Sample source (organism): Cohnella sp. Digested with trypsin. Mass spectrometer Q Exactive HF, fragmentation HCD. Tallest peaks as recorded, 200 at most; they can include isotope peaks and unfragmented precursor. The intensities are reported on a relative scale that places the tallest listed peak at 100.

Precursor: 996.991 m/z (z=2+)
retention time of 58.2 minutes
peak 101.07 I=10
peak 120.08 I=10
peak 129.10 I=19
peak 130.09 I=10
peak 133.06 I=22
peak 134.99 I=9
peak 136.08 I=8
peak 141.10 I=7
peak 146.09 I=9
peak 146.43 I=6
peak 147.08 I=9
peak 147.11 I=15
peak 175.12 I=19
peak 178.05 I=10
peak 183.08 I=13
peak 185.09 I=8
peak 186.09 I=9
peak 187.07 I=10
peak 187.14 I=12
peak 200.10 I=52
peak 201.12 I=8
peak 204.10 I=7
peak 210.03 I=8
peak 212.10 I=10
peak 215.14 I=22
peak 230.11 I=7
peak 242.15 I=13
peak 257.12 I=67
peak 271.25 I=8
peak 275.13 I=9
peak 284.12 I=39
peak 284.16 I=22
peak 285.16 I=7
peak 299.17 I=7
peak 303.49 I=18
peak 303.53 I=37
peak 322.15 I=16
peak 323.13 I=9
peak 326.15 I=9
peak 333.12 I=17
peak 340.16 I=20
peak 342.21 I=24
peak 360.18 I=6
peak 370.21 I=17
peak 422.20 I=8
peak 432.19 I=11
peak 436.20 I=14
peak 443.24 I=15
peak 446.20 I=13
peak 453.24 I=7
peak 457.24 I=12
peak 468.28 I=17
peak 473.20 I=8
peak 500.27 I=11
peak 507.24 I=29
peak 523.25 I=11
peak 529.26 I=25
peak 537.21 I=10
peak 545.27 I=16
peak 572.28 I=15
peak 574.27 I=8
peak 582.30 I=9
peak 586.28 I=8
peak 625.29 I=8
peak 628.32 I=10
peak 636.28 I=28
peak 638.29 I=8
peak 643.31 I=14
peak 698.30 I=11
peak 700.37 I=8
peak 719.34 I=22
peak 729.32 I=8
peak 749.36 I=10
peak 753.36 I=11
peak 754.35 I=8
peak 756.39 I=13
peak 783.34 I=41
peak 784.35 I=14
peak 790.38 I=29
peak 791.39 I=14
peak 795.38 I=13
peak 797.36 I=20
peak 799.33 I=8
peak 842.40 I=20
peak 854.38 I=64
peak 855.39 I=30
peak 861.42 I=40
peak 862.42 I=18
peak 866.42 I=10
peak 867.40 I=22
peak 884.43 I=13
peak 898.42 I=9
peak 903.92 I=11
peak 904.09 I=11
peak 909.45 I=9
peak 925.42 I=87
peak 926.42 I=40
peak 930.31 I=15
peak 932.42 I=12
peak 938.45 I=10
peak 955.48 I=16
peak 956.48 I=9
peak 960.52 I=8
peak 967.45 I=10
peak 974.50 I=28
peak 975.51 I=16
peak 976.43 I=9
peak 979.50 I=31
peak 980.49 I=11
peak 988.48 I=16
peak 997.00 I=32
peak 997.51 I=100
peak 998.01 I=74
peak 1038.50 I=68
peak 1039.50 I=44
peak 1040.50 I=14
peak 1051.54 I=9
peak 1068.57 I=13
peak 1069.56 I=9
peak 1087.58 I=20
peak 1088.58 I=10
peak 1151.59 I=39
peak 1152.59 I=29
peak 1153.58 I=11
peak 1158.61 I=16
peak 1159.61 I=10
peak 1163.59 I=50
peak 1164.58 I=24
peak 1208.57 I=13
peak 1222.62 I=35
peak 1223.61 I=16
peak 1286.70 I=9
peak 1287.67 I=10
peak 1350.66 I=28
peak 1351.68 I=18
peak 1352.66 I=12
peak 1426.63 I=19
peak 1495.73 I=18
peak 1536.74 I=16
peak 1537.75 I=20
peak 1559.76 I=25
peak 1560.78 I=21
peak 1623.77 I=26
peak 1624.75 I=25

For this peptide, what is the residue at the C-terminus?
Arginine, written R.

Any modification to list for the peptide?
Yes, the peptide is modified: oxidation on M18.

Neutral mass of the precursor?
(m/z − 1.00728) × 2 = 1991.967 Da.

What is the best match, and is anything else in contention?
1) AQGLSGEQALLAAFEANM(+15.99)R, very strong

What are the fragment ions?
175.12 → y1
322.15 → y2
436.20 → y3
507.24 → y4
636.28 → y5
783.34 → y6
854.38 → y7
925.42 → y8
1038.50 → y9
1151.59 → y10
1222.62 → y11
1350.66 → y12
1536.74 → y14
1623.77 → y15
200.10 → b2
257.12 → b3
370.21 → b4
457.24 → b5
643.31 → b7
842.40 → b9
955.48 → b10
1068.57 → b11
443.24 → y4-CH4SO
572.28 → y5-CH4SO
719.34 → y6-CH4SO
790.38 → y7-CH4SO
861.42 → y8-CH4SO
974.50 → y9-CH4SO
1087.58 → y10-CH4SO
183.08 → b2-NH3
625.29 → b7-H2O
753.36 → b8-H2O
754.35 → b8-NH3
938.45 → b10-NH3
1051.54 → b11-NH3
342.21 → a4
988.48 → precursor-NH3(2+)
997.00 → precursor(2+)
186.09 → QG internal
187.07 → GE internal
201.12 → LS internal
299.17 → QGL internal
101.07 → immonium Q
120.08 → immonium F
855.39 → y7 13C
862.42 → y8-CH4SO 13C
926.42 → y8 13C
956.48 → b10 13C
975.51 → y9-CH4SO 13C
1039.50 → y9 13C
1088.58 → y10-CH4SO 13C
1152.59 → y10 13C
1153.58 → y10 13C2
1537.75 → y14 13C

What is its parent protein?
Glutamate synthase large subunit (gltB, A0ABT6TBD1, Cohnella hashimotonis), residues 1505 to 1523.

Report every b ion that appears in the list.
b2, b3, b4, b5, b7, b9, b10 and b11.

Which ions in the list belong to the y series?
y1, y2, y3, y4, y5, y6, y7, y8, y9, y10, y11, y12, y14 and y15.